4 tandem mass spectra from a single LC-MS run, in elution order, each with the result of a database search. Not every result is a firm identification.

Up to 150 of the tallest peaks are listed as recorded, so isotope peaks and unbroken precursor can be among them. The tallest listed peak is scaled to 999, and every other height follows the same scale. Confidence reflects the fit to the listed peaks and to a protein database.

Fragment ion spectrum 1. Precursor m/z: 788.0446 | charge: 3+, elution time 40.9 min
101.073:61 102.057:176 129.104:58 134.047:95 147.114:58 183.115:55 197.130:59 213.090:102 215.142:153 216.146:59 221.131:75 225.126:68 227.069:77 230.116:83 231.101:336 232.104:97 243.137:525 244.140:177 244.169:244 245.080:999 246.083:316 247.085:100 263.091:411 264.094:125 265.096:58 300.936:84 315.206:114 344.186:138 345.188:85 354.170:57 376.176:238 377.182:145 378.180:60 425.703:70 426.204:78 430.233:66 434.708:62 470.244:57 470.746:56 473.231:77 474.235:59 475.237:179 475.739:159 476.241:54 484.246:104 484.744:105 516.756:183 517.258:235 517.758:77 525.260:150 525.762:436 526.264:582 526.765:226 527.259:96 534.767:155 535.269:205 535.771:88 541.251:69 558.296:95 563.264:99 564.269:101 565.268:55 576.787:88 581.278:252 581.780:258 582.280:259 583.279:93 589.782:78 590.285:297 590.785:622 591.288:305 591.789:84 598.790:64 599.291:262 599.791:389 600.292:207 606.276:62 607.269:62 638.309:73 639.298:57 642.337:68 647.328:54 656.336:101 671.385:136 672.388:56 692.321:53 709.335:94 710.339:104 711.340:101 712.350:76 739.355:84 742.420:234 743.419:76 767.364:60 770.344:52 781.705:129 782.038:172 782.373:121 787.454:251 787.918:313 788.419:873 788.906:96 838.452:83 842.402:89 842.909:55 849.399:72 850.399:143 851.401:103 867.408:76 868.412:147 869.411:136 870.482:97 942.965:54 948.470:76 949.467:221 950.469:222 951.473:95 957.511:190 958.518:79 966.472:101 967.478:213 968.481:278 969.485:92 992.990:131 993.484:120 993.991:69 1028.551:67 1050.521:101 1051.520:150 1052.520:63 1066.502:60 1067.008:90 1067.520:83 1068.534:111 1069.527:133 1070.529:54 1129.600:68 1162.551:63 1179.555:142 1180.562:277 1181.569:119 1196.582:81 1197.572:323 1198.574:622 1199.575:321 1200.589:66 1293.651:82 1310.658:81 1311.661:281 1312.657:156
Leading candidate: none found

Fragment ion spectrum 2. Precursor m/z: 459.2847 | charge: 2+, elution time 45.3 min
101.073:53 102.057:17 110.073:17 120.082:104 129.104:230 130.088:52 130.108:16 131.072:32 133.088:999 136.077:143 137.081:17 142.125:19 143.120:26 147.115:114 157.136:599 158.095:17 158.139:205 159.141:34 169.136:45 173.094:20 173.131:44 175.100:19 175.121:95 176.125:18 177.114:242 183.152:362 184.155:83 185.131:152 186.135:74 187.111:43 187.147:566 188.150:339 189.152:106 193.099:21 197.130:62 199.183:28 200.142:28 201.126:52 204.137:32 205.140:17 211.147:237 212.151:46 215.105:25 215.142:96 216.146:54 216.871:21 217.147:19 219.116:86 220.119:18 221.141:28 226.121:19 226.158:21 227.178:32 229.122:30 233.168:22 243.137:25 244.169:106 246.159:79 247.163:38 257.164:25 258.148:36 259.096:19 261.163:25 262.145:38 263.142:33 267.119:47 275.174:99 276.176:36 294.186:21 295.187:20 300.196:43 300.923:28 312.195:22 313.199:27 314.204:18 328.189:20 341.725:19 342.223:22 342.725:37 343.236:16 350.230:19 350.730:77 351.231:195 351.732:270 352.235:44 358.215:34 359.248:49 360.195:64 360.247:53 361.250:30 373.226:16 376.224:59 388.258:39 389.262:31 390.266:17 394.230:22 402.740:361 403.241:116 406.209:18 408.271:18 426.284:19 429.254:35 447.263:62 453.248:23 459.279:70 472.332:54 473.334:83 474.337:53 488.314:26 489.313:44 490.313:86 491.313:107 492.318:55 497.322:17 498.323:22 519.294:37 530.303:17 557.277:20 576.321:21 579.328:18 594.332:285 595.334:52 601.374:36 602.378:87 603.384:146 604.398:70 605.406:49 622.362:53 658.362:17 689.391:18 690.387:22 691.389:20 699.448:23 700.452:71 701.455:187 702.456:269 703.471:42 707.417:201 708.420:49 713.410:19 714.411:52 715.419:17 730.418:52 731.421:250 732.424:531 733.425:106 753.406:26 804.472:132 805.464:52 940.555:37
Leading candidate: LPLFATQK
Confidence: secure, 99%
Matched intensity: 25%
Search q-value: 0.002
Stretches of unproven order: none
Identified fragments: a2 183.152 | y7 2+ 402.740 | y5 594.332 | b2 211.147 | y1-H2O 129.104 | y6 707.417 | y7 804.472 | y7 2+ isotope 403.241 | y1 147.115 | immonium F 120.082 | y2 275.174 | a2 isotope 184.155 | precursor 2+ 459.279 | y4 447.263 | y3 376.224 | immonium Q 101.073 | y1-NH3 130.088 | y5 isotope 595.334 | y6 isotope 708.420 | b2 isotope 212.151 | y2-NH3 258.148 | y2 isotope 276.176 | y4-H2O 429.254 | y3-H2O 358.215 | y2-H2O 257.164 | y7-NH3 2+ 394.230 | y6-NH3 690.387 | y5-H2O 576.321 | y6-NH3 isotope 691.389 | PLFAT internal 530.303 | PLFATQ internal 658.362 | y1-H2O isotope 130.108

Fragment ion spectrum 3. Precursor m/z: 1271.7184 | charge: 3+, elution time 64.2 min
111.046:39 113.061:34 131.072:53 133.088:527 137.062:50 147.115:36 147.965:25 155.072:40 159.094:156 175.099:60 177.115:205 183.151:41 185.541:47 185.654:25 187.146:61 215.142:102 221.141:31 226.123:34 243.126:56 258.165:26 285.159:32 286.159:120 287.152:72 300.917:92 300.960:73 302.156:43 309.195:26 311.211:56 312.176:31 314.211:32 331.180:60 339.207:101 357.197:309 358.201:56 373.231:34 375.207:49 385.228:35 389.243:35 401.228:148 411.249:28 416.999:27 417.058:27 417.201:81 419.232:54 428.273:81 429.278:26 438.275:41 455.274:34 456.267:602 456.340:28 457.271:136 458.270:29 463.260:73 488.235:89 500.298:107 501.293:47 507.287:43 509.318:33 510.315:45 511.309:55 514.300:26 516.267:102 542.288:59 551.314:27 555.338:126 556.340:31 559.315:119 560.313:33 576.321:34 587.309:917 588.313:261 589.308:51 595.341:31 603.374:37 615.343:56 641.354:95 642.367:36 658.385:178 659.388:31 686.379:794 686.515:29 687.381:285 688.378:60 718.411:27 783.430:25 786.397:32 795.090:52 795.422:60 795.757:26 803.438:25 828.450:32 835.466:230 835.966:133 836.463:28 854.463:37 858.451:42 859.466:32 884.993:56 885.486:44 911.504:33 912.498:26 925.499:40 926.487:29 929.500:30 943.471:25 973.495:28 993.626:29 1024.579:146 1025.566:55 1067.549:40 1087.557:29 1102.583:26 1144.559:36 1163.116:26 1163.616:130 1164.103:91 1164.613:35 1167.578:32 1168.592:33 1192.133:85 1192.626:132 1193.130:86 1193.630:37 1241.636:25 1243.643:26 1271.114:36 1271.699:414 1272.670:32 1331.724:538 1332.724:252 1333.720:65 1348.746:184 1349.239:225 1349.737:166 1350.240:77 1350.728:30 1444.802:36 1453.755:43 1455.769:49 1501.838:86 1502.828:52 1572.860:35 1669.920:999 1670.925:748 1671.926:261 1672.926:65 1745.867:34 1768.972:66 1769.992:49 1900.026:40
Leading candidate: unknown

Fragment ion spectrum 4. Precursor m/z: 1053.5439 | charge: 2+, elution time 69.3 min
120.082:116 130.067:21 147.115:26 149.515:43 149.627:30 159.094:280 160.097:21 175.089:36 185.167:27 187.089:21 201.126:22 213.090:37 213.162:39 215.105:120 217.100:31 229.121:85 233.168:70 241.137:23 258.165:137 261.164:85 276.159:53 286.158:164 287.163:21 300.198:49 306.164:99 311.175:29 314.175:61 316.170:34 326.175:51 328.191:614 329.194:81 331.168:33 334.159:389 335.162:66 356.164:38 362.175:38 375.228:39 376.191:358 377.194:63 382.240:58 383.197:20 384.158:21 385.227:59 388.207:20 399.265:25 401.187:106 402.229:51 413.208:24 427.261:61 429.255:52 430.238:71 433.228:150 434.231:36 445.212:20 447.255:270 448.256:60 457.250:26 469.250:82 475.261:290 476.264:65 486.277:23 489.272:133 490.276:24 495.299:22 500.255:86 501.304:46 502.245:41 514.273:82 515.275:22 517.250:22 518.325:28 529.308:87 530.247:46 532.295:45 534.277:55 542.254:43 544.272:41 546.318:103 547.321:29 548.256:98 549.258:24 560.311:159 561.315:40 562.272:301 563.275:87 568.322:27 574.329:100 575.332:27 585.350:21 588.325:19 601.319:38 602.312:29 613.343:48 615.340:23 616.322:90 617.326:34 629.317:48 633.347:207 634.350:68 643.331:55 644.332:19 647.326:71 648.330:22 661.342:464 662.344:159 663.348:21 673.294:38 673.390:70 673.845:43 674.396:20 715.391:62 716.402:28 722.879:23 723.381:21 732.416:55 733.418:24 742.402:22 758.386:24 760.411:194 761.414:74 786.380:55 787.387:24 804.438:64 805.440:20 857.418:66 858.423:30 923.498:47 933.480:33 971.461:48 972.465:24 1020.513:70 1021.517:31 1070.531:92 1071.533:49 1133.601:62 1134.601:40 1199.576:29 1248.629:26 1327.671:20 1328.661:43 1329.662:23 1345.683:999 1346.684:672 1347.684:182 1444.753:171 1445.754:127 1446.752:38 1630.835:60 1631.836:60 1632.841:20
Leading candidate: none found

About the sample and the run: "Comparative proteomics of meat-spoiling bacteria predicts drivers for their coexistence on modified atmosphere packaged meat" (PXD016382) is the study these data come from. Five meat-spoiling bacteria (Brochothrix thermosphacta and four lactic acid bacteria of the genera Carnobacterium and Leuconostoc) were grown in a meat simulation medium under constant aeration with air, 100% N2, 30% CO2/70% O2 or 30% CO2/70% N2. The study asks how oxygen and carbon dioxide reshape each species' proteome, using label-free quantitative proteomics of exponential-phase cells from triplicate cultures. Proteins were digested with trypsin. Acquisition details: instrument Q Exactive HF-X, fragmentation HCD.